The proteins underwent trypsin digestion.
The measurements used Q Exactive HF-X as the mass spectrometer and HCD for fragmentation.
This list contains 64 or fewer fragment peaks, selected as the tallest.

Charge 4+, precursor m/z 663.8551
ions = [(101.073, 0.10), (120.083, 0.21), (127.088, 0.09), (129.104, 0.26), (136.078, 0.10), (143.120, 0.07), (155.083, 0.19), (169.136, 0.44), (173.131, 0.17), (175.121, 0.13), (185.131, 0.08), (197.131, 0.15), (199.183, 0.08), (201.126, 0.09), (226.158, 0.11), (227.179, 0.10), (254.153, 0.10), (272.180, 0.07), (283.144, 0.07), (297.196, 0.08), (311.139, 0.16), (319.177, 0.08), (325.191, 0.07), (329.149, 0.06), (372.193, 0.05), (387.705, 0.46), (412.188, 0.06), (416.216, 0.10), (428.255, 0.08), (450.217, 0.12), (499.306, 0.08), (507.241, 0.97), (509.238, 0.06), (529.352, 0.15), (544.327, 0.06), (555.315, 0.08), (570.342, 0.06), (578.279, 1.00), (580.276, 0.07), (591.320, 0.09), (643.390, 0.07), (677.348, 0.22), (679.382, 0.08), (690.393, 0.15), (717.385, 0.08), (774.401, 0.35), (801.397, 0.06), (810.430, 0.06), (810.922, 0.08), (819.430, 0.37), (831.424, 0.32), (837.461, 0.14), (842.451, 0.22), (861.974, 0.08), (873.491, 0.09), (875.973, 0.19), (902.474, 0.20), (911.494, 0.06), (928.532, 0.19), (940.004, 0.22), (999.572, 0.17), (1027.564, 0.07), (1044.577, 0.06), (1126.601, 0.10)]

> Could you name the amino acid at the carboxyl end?
It is arginine (R).

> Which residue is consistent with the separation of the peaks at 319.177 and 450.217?
The distance between the peaks is 131.040, which fits the residue mass of methionine (M), 131.040.

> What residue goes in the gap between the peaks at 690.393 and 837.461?
The peaks are 147.068 apart, matching phenylalanine (F) with residue mass 147.068.

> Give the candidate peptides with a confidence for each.
KIADYVFKPNAEGFGIAGPVAGMSGR
Reliability: secure, 99%

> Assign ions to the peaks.
120.083 imm(F) | 127.088 internal-GP-CO | 136.078 imm(Y) | 155.083 internal-GP | 169.136 internal-PV-CO | 175.121 y1 | 185.131 internal-IA | 197.131 internal-PV | 226.158 internal-KP | 254.153 internal-GPV | 283.144 internal-PNA | 319.177 y3 | 325.191 internal-AGPV | 387.705 y8++ | 412.188 internal-PNAE | 416.216 y9++ | 428.255 b4 | 450.217 y4 | 507.241 y5 | 578.279 y6 | 591.320 b5 | 677.348 y7 | 690.393 b6 | 717.385 b13++ | 774.401 y8 | 810.430 b15-H2O++ | 810.922 b15-NH3++ | 819.430 b15++ | 831.424 y9 | 837.461 b7 | 875.973 b16++ | 911.494 b17++ | 940.004 b18++
Probable co-eluting peptide: SLGNIYIEYVR (2+, m/z 663.87): 201.126 b2 | 372.193 b4 | 679.382 y5 | 842.451 y6 | 1126.601 y9